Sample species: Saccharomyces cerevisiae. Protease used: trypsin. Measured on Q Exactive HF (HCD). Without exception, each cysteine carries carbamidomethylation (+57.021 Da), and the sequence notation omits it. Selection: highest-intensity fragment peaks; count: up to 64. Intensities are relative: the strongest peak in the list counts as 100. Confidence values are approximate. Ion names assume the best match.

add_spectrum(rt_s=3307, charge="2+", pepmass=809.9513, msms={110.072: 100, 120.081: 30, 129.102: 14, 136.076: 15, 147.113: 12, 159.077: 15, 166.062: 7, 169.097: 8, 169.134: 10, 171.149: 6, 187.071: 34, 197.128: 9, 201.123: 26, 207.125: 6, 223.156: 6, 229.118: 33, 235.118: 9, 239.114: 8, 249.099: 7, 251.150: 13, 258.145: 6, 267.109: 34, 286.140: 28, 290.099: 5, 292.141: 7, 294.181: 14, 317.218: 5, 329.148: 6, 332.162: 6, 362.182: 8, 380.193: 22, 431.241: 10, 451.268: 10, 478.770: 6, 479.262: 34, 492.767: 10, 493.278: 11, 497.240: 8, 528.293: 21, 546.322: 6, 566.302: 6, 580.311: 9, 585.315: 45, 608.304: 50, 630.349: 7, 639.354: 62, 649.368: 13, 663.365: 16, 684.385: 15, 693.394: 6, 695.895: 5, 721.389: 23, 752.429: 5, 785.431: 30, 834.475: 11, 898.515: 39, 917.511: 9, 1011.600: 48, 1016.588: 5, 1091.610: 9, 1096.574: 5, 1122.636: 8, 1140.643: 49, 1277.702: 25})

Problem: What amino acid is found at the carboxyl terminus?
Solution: Lysine, written K.

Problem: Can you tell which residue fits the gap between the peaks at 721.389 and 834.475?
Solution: With a residue mass of 113.084, leucine or isoleucine (L/I) matches the gap of 113.086.

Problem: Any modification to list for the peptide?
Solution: Modifications to report: none.

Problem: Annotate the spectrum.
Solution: 147.113 y1 | 294.181 y2 | 431.241 y3 | 528.293 y4 | 585.315 y5 | 684.385 y6 | 785.431 y7 | 898.515 y8 | 1011.600 y9 | 1140.643 y10 | 1277.702 y11 | 639.354 y11^2+ | 695.895 y12^2+ | 229.118 b2 | 479.262 b4 | 608.304 b5 | 721.389 b6 | 834.475 b7 | 1091.610 b10 | 663.365 b12^2+ | 129.102 y1-H2O | 1122.636 y10-H2O | 630.349 y11-H2O^2+ | 917.511 b8-H2O | 1016.588 b9-H2O | 201.123 a2 | 451.268 a4 | 580.311 a5 | 693.394 a6 | 207.125 internal PH-CO | 223.156 internal IH-CO | 235.118 internal PH | 239.114 internal HE-CO | 249.099 internal HE-H2O | 251.150 internal IH | 258.145 internal TVG | 267.109 internal HE | 292.141 internal GPH | 362.182 internal IHE-H2O | 380.193 internal IHE | 493.278 internal LIHE | 110.072 imm(H) | 120.081 imm(F)

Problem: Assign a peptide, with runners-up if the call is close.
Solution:
#1 DLIHEIITVGPHFK (confident)

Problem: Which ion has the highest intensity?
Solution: m/z 110.072, ion imm(H), the immonium ion of histidine.

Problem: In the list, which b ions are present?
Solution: b2, b4, b5, b6, b7, b10 and b12.

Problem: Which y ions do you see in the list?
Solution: y1, y2, y3, y4, y5, y6, y7, y8, y9, y10, y11 and y12.

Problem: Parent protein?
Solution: Large ribosomal subunit protein uL30A (RPL7A, P05737), residues 183 to 196 (not unique: other genes encoding it, 1).